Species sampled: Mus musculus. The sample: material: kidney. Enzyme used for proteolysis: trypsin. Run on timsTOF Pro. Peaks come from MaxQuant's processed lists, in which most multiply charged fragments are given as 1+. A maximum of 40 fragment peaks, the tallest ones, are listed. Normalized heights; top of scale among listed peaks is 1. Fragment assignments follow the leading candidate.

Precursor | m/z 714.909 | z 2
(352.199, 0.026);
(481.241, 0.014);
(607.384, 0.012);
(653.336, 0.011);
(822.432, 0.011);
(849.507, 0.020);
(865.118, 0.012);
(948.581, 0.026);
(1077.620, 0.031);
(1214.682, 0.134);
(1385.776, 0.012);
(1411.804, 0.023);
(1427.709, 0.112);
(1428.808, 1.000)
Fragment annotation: 607.38 = y4, 849.51 = y6, 948.58 = y7, 1077.62 = y8, 1214.68 = y9, 352.20 = b3, 481.24 = b4, 822.43 = b7, 1428.81 = parent
Peptide matches:
- TLHEVLEK[+86.0368]VFK	fairly confident, 85%
- something unlisted	doubtful, 15%
Formula: C67H109N15O19; Theoretical neutral mass: 1427.8024 Da; Backbone bonds with an ion: 5 of 10; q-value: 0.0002; Observed mass: 1427.803 Da